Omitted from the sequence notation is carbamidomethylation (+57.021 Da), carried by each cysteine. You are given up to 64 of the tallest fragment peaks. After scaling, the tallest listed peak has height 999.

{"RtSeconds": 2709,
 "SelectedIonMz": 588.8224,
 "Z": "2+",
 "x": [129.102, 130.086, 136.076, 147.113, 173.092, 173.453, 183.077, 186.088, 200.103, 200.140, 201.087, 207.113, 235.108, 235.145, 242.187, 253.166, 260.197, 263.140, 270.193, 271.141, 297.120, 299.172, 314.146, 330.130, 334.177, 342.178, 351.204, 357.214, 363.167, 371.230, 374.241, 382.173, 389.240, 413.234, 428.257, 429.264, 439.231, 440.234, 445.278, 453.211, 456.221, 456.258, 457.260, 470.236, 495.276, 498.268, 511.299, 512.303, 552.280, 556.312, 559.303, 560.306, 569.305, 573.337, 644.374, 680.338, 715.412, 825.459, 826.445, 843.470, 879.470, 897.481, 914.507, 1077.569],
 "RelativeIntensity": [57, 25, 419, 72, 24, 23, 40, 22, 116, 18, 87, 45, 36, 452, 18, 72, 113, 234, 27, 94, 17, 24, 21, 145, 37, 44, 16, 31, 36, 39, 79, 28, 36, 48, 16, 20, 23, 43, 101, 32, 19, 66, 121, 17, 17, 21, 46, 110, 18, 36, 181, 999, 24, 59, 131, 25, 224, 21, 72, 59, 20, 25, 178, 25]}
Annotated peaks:
235.145,a2
136.076,immonium Y
263.140,b2
715.412,y7
914.507,y9
644.374,y6
200.103,int(AQ)
260.197,y2
445.278,y4
271.141,int(AQA)
374.241,y3
147.113,y1
826.445,y8-NH3
843.470,y8
573.337,y5
129.102,y1-H2O
207.113,int(YA-CO)
342.178,int(AQAA)
334.177,b3
235.108,int(YA)
363.167,int(YAQ)
556.312,y5-NH3
357.214,y3-NH3
130.086,y1-NH3
1077.569,y10
897.481,y9-NH3
299.172,int(ANL)
186.088,int(AN)
314.146,int(QAN)
242.187,y2-H2O
Assignment: VYAQAAQANLK
Posterior probability: 0.99
Formula: C52H85N15O16 | Error: +0.3 ppm | Intensity explained: 54% | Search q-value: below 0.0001 | Species: Fusobacterium nucleatum | Residues whose order the peaks leave open: none

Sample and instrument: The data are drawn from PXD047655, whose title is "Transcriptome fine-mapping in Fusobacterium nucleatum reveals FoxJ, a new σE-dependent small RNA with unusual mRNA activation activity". Sample source (organism): Fusobacterium nucleatum subsp. nucleatum ATCC 23726. The sample: strain: ATCC 23726; material: cells; genome: NZ_CP028109.1. Cleaved with trypsin. Fragmentation was carried out by HCD, with Orbitrap Fusion as the instrument.